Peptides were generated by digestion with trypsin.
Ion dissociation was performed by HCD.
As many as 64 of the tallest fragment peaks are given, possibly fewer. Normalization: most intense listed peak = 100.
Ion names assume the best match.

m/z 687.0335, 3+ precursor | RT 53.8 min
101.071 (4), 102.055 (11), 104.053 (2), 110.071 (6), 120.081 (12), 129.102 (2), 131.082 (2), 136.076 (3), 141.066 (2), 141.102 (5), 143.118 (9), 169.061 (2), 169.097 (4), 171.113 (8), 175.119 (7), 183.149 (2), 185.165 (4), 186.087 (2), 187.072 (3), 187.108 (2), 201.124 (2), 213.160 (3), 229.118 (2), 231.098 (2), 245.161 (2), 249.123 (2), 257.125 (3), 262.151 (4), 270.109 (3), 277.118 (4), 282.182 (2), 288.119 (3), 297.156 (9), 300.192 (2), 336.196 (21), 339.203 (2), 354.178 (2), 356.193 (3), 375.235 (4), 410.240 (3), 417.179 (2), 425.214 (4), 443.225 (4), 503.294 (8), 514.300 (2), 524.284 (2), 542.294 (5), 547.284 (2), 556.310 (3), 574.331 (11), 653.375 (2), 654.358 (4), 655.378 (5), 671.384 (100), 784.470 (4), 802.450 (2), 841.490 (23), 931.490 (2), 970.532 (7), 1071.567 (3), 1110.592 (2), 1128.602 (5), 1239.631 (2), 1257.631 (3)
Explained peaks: {"671.384": "y(6)", "841.490": "y(8)", "336.196": "y(6) 2+", "120.081": "immonium F", "102.055": "immonium E", "574.331": "y(5)", "143.118": "a(2)", "297.156": "int PAQ", "503.294": "y(4)", "171.113": "b(2)", "175.119": "y(1)", "970.532": "y(9)", "542.294": "b(6)", "655.378": "b(7)", "141.102": "int PA-CO", "1128.602": "y(11)", "375.235": "y(3)", "101.071": "immonium Q", "784.470": "y(7)", "277.118": "int FE", "262.151": "y(2)", "185.165": "int VI-CO", "654.358": "y(6)-NH3", "169.097": "int PA", "443.225": "b(5)", "425.214": "b(5)-H2O", "257.125": "int AGQ", "213.160": "int VI", "270.109": "int EGT-H2O", "356.193": "b(4)", "410.240": "int LPAQ", "288.119": "int EGT", "187.072": "int EG", "524.284": "b(6)-H2O", "931.490": "b(9)", "282.182": "int LPA", "169.061": "int EG-H2O", "201.124": "int IS", "653.375": "y(6)-H2O", "1110.592": "y(11)-H2O", "802.450": "b(8)", "300.192": "int SVI", "339.203": "int GLPA", "1239.631": "y(12)-H2O", "187.108": "int SV", "186.087": "int GQ", "514.300": "a(6)", "231.098": "int TE", "249.123": "int FE-CO"}
Peptide candidates:
1) VAGQSVIFEGTEGLPAQISR (prob. 99%)
Modifications: none
Chemical formula: C90H147N25O30
Monoisotopic mass: 2058.0746 Da
Error: +2.0 ppm
Matched intensity: 90%
Bonds covered: 16 of 19
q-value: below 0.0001
Order not shown by the fragments: V1-A2, G3-Q4, G10-T11